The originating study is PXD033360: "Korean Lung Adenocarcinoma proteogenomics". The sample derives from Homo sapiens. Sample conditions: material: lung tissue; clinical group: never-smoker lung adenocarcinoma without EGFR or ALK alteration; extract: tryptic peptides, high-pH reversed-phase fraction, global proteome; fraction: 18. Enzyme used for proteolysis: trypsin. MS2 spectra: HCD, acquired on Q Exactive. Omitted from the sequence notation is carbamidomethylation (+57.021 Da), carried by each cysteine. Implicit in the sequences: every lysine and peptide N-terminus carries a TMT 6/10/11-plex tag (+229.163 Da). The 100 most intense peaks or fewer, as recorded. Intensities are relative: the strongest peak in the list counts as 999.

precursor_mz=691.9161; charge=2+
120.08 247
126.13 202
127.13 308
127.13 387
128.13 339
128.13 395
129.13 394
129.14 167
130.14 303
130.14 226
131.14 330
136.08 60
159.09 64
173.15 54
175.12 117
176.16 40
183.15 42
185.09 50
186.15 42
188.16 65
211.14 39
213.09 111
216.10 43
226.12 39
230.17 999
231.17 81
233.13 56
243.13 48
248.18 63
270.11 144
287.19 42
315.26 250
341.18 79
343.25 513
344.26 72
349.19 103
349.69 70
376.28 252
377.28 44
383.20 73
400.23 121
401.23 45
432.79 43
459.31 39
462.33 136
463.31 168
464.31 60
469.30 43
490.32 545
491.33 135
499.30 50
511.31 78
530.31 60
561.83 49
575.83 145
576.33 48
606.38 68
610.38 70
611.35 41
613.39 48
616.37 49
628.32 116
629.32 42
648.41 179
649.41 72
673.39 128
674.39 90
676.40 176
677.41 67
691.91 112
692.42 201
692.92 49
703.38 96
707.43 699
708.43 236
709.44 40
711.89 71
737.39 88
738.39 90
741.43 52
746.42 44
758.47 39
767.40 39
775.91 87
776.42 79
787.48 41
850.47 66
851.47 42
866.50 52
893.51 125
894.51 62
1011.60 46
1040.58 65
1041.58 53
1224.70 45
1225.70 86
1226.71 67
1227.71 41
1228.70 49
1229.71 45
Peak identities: 376.28 y1 +K, 463.31 y2 +S, 610.38 y3 +F, 707.43 y4 +P, 893.51 y5 +W, 1040.58 y6 +F, 343.25 b1 +L, 490.32 b2 +F, 676.40 b3 +W, 315.26 a1, 462.33 a2, 648.41 a3, 691.91 precursor++, 120.08 immonium F, 159.09 immonium W, 230.17 whole tag, 126.13 reporter ion, 127.13 reporter ion, 127.13 reporter ion, 128.13 reporter ion, 128.13 reporter ion, 129.13 reporter ion, 129.14 reporter ion, 130.14 reporter ion, 130.14 reporter ion, 131.14 reporter ion, 231.17 whole tag isotope, 344.26 b1 isotope, 377.28 y1 isotope, 464.31 y2 isotope, 491.33 b2 isotope, 649.41 a3 isotope, 677.41 b3 isotope, 708.43 y4 isotope, 709.44 y4 2nd isotope, 894.51 y5 isotope, 1041.58 y6 isotope
Top candidate: LFWPFSK (99%)
PTMs: only the fixed ones
Error: +0.9 ppm
Cleavages seen: 6 of 6
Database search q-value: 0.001
Taxon: Homo sapiens
Observed mass: 1381.818 Da